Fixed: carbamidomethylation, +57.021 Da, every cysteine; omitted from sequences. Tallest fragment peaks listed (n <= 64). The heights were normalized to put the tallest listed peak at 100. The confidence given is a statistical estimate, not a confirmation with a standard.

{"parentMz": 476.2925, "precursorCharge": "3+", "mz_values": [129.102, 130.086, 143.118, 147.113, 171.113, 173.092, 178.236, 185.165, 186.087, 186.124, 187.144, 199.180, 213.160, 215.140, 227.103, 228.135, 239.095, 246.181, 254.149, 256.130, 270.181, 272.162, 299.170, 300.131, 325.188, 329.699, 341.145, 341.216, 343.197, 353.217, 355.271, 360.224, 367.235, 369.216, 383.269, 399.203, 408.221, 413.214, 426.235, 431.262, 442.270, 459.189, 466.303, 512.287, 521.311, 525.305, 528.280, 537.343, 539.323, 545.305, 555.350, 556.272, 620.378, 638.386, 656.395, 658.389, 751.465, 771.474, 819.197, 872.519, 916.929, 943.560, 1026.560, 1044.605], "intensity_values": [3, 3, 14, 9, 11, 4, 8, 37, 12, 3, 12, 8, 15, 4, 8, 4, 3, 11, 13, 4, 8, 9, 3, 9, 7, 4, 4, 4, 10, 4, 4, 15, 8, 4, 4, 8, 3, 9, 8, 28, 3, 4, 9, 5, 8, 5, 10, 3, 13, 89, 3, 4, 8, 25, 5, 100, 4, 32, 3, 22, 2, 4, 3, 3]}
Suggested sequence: VLGLTATLLNANVK
Probability correct: 99%
Monoisotopic mass: 1425.8555 Da
Mass error: +0.1 ppm
Backbone bonds with an ion: 12 of 13
Precursor neutral mass: 1425.856 Da
Order not shown by the fragments: V1-L2
Peaks accounted for:
y1-H2O: 129.102
y1-NH3: 130.086
int. LG-CO: 143.118
y1: 147.113
int. LG: 171.113
int. TA: 173.092
a2: 185.165
int. NA: 186.087
int. LT-CO: 187.144
b2: 213.160
int. LT: 215.140
int. LN: 228.135
y2: 246.181
int. GLT-H2O: 254.149
b3: 270.181
int. GLT: 272.162
int. LNA: 299.170
int. NAN: 300.131
y6^2: 329.699
int. LLN: 341.216
y3-NH3: 343.197
a4: 355.271
y3: 360.224
b4: 383.269
int. LNAN: 413.214
y4: 431.262
int. TLLN: 442.270
b5-H2O: 466.303
y5-NH3: 528.280
b6-H2O: 537.343
y5: 545.305
b6: 555.350
b7-H2O: 638.386
b7: 656.395
y6: 658.389
b8-H2O: 751.465
y7: 771.474
y8: 872.519
y9: 943.560
y10: 1044.605

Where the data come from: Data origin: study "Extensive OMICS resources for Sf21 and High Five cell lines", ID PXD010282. The study covers Spodoptera frugiperda and Trichoplusia ni. The sample: strain: High Five; material: cells; extract: tryptic peptides, high pH reversed-phase prefractionated; method: MaxQuant Andromeda peak list, HCD FTMS. enzyme=trypsin. Multiply charged fragments may be listed at their singly charged m/z, since the data were charge-deconvoluted.